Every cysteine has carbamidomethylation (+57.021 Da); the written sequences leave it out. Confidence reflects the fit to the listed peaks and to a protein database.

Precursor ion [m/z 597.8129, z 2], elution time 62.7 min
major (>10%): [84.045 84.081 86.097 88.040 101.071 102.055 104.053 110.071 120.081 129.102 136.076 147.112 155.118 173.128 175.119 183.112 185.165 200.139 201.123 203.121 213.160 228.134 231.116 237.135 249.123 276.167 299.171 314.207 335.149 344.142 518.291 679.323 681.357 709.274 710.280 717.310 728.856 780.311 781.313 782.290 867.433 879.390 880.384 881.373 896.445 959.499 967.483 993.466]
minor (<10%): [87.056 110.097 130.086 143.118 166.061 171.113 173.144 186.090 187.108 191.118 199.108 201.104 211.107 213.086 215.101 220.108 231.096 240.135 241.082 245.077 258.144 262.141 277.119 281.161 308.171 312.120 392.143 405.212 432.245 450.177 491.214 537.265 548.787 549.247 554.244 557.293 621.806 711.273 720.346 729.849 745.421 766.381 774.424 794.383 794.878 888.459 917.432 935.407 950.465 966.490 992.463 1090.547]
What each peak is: y1 = 175.119, y2 = 276.167, y3 = 405.212, y4 = 518.291, y5 = 681.357, y7 = 896.445, y8 = 967.483, b2 = 228.134, b3 = 299.171, y8-NH3 = 950.465, b2-NH3 = 211.107, b3-H2O = 281.161, a1 = 87.056, a2 = 200.139, immonium E-H2O = 84.045, immonium L/I = 86.097, immonium E = 102.055, immonium Y = 136.076
Likeliest peptide: NLANTYIETR
Chance of being right: 0.90
Mods: none
Chemical formula: C51H83N15O18
Calculated monoisotopic mass: 1193.6041 Da
Mass error: +6.0 ppm
Backbone bonds with an ion: 7 of 9
Organism: Nematostella vectensis
Measured neutral mass: 1193.611 Da
Order taken from the database: N1-L2, N4-T5

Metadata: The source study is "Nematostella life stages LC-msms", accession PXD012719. Source species: Nematostella vectensis. The digestion used trypsin. MS/MS on Q Exactive, fragmentation by HCD.